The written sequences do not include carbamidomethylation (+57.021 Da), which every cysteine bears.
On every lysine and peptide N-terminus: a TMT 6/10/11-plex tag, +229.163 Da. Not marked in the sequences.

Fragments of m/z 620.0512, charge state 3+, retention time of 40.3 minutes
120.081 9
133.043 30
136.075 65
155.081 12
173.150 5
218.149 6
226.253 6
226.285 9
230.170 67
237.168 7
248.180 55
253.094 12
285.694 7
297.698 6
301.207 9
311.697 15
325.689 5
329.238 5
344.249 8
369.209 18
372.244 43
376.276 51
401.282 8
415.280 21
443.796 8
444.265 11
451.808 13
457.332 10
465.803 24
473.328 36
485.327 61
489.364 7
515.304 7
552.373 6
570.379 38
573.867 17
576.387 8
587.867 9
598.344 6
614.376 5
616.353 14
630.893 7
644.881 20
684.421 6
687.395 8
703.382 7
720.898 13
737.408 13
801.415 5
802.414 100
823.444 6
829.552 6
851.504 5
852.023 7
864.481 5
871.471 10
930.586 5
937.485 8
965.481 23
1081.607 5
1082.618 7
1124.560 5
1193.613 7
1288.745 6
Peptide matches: {"LKETPFNPPK": "99%"}
Modified residues: only the fixed ones
Monoisotopic mass: 1857.1333 Da
Explained intensity: 32%
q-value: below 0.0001
Source protein: Poly(A)-specific ribonuclease PARN (PARN, O95453)
Residues: 350-359
Taxon: Homo sapiens
Order taken from the database: L1-E3, P5-F6
Fragment annotation: immonium F at 120.081 | tag ion at 230.170 | y2 2+ at 237.168 | y3 2+ at 285.694 | y1 at 376.276 | b3 2+ at 415.280 | b4 2+ at 465.803 | y2 at 473.328 | y7 2+ at 515.304 | y3-H2O at 552.373 | y3 at 570.379 | b6 2+ at 587.867 | precursor-NH3 3+ at 614.376 | b7 2+ at 644.881 | y4 at 684.421 | b3 at 829.552 | b4 at 930.586 | b7 at 1288.745

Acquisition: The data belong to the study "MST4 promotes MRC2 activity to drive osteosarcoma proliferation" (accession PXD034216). The sample material stems from Homo sapiens. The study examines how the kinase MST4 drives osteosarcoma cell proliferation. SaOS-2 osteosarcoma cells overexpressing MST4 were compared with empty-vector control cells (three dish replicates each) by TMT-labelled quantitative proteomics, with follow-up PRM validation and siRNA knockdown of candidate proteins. The protein sample was treated with trypsin for digestion. Fragmentation was carried out by HCD, with Orbitrap Fusion as the instrument.